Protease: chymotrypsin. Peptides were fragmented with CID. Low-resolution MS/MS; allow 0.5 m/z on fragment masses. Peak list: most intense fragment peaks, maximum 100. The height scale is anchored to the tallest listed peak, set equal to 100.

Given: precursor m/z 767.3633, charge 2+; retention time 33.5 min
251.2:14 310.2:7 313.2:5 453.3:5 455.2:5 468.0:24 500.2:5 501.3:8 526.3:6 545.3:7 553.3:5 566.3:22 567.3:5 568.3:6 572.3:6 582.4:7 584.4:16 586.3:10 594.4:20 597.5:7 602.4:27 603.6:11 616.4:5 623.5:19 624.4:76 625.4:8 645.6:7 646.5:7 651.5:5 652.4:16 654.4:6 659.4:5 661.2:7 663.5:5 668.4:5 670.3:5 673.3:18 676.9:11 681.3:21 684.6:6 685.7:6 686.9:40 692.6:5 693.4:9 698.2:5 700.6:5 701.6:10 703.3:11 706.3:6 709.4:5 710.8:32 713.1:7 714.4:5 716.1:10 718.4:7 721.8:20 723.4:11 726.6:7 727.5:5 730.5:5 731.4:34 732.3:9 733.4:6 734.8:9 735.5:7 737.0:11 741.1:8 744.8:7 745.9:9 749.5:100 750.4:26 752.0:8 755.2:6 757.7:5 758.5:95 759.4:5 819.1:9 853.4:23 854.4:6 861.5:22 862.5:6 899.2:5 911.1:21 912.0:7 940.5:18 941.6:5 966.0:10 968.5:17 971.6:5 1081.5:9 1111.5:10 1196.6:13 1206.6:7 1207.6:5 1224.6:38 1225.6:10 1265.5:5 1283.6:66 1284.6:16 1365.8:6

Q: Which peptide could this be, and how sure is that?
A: LHSDIDSGDGNIKY
Confidence in the match: almost certain
Also possible: n/a

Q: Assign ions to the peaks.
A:
y5+ 594.4
y6+ 709.4
y8+ 853.4
y9+ 968.5
y10+ 1081.5
y11+ 1196.6
y12+ 1283.6
y13++ 710.8
b2+ 251.2
b4+ 453.3
b5+ 566.3
b6+ 681.3
b9+ 940.5
b11+ 1111.5
b12+ 1224.6
b13++ 676.9
y12-H2O+ 1265.5
b6-H2O+ 663.5
b12-H2O+ 1206.6
precursor-H2O++ 758.5
b5+ iso1 567.3
y8+ iso1 854.4
b9+ iso1 941.6
b12+ iso1 1225.6
y12+ iso1 1284.6

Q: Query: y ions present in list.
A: y5, y6, y8, y9, y10, y11, y12 and y13.

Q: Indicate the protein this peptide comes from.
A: Cadherin-11 (CDH11, P55287), residues 77 to 90.

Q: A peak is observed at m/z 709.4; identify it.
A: m/z 709.4 is y6+: the last 6 residues (DGNIKY), charge 1+.

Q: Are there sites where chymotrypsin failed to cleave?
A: After L1; 1 in total.